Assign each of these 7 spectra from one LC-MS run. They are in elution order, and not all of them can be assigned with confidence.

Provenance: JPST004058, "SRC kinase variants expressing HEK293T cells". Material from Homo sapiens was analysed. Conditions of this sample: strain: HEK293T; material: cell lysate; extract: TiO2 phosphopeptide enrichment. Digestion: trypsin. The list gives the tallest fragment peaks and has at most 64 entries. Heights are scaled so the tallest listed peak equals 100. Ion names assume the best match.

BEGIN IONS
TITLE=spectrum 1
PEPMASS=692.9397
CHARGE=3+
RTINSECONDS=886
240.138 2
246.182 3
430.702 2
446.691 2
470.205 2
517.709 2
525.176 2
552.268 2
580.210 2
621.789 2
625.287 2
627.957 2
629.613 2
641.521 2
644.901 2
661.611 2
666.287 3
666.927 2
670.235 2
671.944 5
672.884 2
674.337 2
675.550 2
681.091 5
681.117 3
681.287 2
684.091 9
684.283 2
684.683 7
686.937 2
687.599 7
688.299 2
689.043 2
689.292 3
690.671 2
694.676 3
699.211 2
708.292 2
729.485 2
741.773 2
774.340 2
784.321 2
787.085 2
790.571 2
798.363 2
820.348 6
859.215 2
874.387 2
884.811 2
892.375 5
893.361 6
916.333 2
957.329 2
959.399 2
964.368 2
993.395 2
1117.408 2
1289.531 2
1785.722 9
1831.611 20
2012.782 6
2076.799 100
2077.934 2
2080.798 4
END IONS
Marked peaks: 246.182 y2 +VK | 674.337 y6 | 784.321 y12 2+ | 1785.722 y14 +M[+15.9949]A | 893.361 y14 2+ | 1831.611 b14 | 916.333 b14 2+ | 957.329 b15-NH3 2+ | 686.937 parent-H2O 3+ | 2076.799 parent
Best hit: C[+57.0215]MM[+15.9949]AQY[+79.9663]NRHDSPEDVK
Reliability: 85%
Backbone bonds with an ion: 4 of 15
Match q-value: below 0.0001
Protein: Stress-induced-phosphoprotein 1 (STIP1, P31948)
Measured neutral mass: 2075.797 Da

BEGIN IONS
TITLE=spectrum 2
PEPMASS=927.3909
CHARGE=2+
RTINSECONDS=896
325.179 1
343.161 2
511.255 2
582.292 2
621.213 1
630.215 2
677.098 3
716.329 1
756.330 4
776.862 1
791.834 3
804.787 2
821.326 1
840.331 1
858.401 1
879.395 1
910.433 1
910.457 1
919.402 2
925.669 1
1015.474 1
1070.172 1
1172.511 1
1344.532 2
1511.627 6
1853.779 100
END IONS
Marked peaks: 1511.627 y15 | 756.330 y15 2+ | 791.834 y16 2+ +A | 343.161 b4 | 511.255 b6 +PA | 582.292 b7 +A | 1015.474 b12 | 910.433 b11-H2O | 1853.779 parent
Best hit: SPSAPAATSSASSSTSSY[+79.9663]K
Reliability: 35%
Runners-up: SPSAPAATSSASSSTSS[+79.9663]YK [10%]; SPSAPAATSSASSSTS[+79.9663]SYK [10%]; SPSAPAATSSASSS[+79.9663]TSSYK [10%]
Positional isomers that this scan does not fully resolve.
Measured neutral mass: 1852.767 Da

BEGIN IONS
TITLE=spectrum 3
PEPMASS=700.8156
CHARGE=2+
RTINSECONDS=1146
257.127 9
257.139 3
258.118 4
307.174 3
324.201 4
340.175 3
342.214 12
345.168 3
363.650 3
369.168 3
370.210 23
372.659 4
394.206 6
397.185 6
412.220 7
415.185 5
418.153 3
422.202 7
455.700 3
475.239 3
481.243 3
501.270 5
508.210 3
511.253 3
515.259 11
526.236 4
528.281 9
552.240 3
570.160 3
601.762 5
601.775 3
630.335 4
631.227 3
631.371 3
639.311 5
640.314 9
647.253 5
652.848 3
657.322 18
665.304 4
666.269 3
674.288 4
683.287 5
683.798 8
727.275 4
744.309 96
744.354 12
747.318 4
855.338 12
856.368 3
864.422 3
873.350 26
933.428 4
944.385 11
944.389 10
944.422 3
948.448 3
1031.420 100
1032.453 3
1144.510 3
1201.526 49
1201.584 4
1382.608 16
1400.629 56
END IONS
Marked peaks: 418.153 y2 +Y[+79.9663]R | 647.253 y4 +QT | 744.309 y5 +P | 873.350 y6 +E | 944.389 y7 +A | 1031.420 y8 +S | 1144.510 y9 +I | 1201.526 y10 +G | 665.304 y11 2+ +Q | 257.127 b3 +AQG | 370.210 b4 +I | 528.281 b6 +SA | 657.322 b7 +E | 727.275 y5-NH3 | 855.338 y6-H2O | 511.253 b6-NH3 | 639.311 b7-H2O | 864.422 b9-H2O | 342.214 a4 | 1400.629 parent
Best hit: AQGISAEPQTY[+79.9663]R
Reliability: 99%
Backbone bonds with an ion: 9 of 11
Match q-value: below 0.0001
Protein: cGMP-dependent protein kinase 1 (PRKG1, Q13976)
Measured neutral mass: 1399.617 Da

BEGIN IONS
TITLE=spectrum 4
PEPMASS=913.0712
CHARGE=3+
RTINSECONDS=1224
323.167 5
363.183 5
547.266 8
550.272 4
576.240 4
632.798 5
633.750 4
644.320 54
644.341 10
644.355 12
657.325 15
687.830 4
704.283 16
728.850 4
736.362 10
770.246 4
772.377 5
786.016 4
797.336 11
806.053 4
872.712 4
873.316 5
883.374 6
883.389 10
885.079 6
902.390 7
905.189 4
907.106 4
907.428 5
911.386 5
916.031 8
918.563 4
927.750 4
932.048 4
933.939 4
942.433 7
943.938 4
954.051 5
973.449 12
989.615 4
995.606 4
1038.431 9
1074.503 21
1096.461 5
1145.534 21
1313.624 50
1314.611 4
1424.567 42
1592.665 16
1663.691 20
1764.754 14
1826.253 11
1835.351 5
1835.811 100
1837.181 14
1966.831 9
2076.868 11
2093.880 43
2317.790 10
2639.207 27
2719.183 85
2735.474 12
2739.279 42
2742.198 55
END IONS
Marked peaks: 363.183 y3 +MGR | 547.266 y5 +PS | 644.320 y6 +P | 772.377 y7 +Q | 973.449 y10 +GGS | 1074.503 y11 +T | 1145.534 y12 +A | 1313.624 y14 +PA | 657.325 y14 2+ | 736.362 y16 2+ +GT | 942.433 y20 2+ | 576.240 b10 2+ | 633.750 b11 2+ +D | 1424.567 b13 +GT | 1592.665 b15 +PA | 1663.691 b16 +A | 1764.754 b17 +T | 911.386 b18 2+ +G | 2093.880 b21 +GSQ | 704.283 b13-NH3 2+ | 902.390 b18-H2O 2+ | 2076.868 b21-NH3 | 1038.431 b21-H2O 2+
Best hit: RKSEDGT[+79.9663]PAEDGTPAATGGSQPPSMGR
Reliability: 60%
Runners-up: RKS[+79.9663]EDGTPAEDGTPAATGGSQPPSMGR [25%]
Positional isomers that this scan does not fully resolve.
Protein: Myb-binding protein 1A (MYBBP1A, Q9BQG0)
Measured neutral mass: 2736.192 Da

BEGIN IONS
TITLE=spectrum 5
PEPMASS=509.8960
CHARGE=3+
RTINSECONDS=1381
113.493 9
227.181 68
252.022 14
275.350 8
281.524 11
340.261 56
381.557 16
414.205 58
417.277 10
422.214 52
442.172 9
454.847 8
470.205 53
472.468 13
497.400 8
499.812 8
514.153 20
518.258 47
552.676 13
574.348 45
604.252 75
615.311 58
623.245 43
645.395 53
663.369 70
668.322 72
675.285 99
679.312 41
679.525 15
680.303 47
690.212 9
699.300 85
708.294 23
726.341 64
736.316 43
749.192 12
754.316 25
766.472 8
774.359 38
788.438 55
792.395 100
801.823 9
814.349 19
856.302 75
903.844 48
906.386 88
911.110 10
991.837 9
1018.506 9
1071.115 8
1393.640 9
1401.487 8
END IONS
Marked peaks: 604.252 y4 | 675.285 y5 +A | 774.359 y6 +V | 754.316 b6 | 699.300 y11-NH3 2+ | 736.316 b6-H2O
Best hit: LY[+79.9663]RPGSVAY[+79.9663]VSR
Reliability: 90%
Backbone bonds with an ion: 3 of 11
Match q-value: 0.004
Protein: ATP-citrate synthase (ACLY, P53396)
Measured neutral mass: 1526.666 Da

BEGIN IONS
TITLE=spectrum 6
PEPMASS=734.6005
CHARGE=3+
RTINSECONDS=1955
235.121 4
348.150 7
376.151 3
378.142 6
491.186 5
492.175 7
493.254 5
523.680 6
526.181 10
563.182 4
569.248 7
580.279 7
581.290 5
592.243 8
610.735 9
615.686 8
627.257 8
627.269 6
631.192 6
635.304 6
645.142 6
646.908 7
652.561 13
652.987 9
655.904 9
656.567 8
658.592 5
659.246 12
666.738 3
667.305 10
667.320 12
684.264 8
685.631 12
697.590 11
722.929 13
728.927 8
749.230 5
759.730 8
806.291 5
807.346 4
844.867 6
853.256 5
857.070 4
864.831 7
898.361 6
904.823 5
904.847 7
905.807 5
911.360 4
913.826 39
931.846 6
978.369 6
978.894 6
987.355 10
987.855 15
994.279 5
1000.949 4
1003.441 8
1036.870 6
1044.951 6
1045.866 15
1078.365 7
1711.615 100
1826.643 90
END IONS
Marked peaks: 493.254 y5 | 580.279 y6 +S | 667.320 y7 +S | 569.248 y10 2+ +RAY[+79.9663] | 684.264 y12 2+ +DD | 1711.615 y14 +TY[+79.9663] | 1826.643 y15 +D | 913.826 y15 2+ | 987.355 y16 2+ +F | 376.151 b3 +[+42.0106]-ADF | 491.186 b4 +D | 904.823 y15-H2O 2+ | 978.369 y16-H2O 2+ | 759.730 b11-NH3 2+ | 348.150 a3 | 728.927 parent-NH3 3+ | 987.855 y16 2+ 13C
Best hit: [+42.0106]-ADFDTY[+79.9663]DDRAY[+79.9663]SSFGGGR
Reliability: 80%
Runners-up: [+42.0106]-ADFDT[+79.9663]YDDRAY[+79.9663]SSFGGGR [5%]
Positional isomers that this scan does not fully resolve.
Protein: Eukaryotic translation initiation factor 4H (EIF4H, Q15056)
Measured neutral mass: 2200.780 Da

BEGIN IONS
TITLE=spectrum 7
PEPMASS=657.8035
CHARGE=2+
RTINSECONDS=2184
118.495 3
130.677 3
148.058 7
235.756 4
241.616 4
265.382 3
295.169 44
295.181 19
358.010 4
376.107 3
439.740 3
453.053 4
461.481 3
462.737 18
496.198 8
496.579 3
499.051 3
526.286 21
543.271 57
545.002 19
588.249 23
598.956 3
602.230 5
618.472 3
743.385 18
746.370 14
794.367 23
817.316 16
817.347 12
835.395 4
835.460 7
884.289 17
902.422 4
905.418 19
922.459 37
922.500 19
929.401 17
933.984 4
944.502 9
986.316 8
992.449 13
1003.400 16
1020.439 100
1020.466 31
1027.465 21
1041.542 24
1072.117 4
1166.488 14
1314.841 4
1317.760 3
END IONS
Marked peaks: 295.169 y2 +YL | 929.401 y8 | 1020.439 b9 | 922.459 b9-H3PO4 | 1003.400 b9-NH3 | 1166.488 b10-NH3 | 543.271 b10-H3PO4 2+ | 992.449 a9
Best hit: KQEGT[+79.9663]PEGLYL
Reliability: 90%
Backbone bonds with an ion: 2 of 10
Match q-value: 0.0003
Protein: 26S proteasome regulatory subunit 4 (PSMC1, P62191)
Measured neutral mass: 1313.592 Da